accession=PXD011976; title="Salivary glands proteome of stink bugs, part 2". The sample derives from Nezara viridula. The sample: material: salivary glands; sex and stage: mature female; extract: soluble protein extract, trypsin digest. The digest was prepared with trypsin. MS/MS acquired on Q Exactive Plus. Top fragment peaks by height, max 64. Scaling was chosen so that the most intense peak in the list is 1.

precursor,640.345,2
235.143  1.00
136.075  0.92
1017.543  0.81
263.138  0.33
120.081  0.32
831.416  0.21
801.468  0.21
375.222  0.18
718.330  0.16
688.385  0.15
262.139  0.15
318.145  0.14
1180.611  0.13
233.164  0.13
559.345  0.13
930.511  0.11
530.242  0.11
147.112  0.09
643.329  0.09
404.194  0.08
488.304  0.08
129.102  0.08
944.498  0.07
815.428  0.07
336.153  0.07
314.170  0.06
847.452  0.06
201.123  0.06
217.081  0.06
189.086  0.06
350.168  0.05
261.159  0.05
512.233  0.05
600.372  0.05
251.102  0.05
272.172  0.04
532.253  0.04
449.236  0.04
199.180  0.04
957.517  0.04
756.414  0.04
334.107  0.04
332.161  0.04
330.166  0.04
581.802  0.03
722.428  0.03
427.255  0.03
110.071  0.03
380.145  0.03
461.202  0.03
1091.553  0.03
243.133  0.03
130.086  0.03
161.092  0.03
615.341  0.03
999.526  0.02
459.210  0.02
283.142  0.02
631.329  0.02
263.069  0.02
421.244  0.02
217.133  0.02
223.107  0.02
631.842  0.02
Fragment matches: y1 +K 147.112, y2 +D 262.139, y3 +I 375.222, y4 +I 488.304, y5 +A 559.345, y6 +E 688.385, y7 +L 801.468, y8 +E 930.511, y9 +S 1017.543, y10 +Y 1180.611, b2 +VY 263.138, b3 +S 350.168, y1-H2O 129.102, y1-NH3 130.086, y9-H2O 999.526, y10-H2O(2+) 581.802, b3-H2O 332.161, b4-H2O 461.202, a2 235.143, precursor-H2O(2+) 631.329, SE-CO internal 189.086, SE internal 217.081, YS-CO internal 223.107, EL internal 243.133, YS internal 251.102, LEA internal 314.170, SEL internal 330.166, YSE internal 380.145, LEAI internal 427.255, SELE internal 459.210, immonium Y 136.075
First choice: VYSELEAIIDK
Match confidence: confident, 99%
Intensity explained: 69%
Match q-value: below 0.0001
Protein: Endophilin-A (NEZAVI_LOCUS15885, A0A9P0HSN2)
Location: 232-242
Protein's organism: Nezara viridula
Observed mass: 1278.675 Da
Stretches of unproven order: none